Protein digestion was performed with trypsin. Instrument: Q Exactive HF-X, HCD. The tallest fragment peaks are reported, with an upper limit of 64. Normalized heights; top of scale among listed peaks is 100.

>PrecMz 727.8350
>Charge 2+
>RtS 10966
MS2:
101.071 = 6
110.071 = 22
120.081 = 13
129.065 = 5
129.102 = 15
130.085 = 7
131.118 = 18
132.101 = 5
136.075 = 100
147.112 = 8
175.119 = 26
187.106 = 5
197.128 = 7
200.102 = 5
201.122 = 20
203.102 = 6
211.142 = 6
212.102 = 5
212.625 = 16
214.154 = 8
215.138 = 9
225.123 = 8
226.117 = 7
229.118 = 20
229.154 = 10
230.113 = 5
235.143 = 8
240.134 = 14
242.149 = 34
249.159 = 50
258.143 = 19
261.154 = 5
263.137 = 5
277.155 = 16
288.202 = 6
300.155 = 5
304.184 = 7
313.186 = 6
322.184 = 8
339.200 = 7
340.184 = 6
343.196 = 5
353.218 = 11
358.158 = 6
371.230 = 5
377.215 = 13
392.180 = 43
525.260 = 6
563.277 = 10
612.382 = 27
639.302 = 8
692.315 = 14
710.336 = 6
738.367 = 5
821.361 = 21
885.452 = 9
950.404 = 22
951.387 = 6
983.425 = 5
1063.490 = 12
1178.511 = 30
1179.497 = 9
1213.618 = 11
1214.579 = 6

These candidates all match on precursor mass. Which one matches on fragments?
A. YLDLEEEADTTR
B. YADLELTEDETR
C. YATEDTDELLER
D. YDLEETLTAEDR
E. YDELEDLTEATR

A, YLDLEEEADTTR. Compare the matched b and y ions: 11 for A, 2 for B, 1 for C, 3 for D and 2 for E.

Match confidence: high
Peak labels: 136.075 is immonium Y | 175.119 is y(1) | 201.122 is internal LD-CO | 203.102 is internal TT | 229.118 is internal LD | 249.159 is a(2) | 277.155 is b(2) | 358.158 is internal DLE | 377.215 is y(3) | 392.180 is b(3) | 563.277 is y(5) | 692.315 is y(6) | 821.361 is y(7) | 950.404 is y(8) | 1063.490 is y(9) | 1178.511 is y(10) | 1179.497 is b(10)